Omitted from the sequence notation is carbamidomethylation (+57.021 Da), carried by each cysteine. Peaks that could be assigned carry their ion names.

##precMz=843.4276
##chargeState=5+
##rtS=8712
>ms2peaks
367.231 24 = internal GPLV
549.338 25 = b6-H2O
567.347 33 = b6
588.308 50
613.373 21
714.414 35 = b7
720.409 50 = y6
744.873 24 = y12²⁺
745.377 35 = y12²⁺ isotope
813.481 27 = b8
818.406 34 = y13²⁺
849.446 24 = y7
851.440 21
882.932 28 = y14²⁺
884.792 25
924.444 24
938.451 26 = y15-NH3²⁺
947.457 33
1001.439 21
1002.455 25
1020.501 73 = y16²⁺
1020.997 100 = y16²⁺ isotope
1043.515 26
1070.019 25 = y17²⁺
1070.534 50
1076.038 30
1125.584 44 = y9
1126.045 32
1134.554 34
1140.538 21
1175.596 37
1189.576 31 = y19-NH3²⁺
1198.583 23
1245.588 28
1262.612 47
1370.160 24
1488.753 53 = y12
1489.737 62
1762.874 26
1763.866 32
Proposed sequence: SLGPLVFVFTGSGNVSQGAQQVFQEFPHEYIEPEHLPK, very likely
Formula: C195H286N48O57
Share of listed intensity explained: 50%
Cleavages seen: 11 of 37
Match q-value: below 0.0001
Organism: Mytilus edulis
Observed mass: 4212.102 Da
Residues the ladder does not order: S1-V6, F9-Q21, F23-Q24, P27-E29, Y30-I31, P33-K38

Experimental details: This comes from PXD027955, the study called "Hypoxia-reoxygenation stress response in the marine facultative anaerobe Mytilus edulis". Derived from Mytilus edulis. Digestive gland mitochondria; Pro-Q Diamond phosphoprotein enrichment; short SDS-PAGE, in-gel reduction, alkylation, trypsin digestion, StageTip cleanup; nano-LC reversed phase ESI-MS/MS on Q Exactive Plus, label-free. The sample: material: digestive gland mitochondria; extract: phosphoprotein enrichment; treatment: hypoxia-reoxygenation (10 min anoxia, 15 min reoxygenation). The proteins were cleaved with trypsin.